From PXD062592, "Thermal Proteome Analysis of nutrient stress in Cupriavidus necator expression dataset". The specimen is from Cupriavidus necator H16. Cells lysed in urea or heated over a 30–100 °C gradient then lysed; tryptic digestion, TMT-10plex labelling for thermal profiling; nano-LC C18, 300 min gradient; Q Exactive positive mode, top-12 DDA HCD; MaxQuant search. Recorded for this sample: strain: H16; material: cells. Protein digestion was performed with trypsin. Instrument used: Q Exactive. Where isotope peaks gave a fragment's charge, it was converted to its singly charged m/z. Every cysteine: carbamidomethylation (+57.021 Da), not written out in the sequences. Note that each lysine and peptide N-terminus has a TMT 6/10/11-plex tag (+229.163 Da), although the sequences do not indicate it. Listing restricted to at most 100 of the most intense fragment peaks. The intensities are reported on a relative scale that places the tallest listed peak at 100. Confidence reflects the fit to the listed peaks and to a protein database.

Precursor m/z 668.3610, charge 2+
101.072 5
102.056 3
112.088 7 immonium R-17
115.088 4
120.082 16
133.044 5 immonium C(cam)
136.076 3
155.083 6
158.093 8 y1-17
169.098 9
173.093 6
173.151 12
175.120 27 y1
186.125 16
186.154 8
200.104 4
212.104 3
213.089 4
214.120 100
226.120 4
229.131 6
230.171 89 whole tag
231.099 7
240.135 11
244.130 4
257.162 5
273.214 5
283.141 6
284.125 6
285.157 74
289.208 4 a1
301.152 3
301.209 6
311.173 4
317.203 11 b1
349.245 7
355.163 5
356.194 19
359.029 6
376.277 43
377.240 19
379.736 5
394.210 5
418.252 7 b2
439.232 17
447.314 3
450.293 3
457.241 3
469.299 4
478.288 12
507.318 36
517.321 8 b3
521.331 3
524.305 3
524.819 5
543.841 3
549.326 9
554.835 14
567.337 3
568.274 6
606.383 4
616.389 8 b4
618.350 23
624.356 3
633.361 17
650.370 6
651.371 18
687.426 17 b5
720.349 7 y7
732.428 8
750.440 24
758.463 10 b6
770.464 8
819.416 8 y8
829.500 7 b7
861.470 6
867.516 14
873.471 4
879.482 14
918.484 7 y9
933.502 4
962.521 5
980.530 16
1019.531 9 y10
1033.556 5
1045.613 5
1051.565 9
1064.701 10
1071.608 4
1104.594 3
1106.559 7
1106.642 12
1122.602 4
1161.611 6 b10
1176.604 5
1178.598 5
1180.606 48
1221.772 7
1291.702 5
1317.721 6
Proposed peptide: STVVAAACATR, 0.90
Modified residues: only the fixed ones
Mass error: -7.8 ppm
Bonds covered: 8 of 10
Measured neutral mass: 1334.707 Da
Stretches of unproven order: C8-T10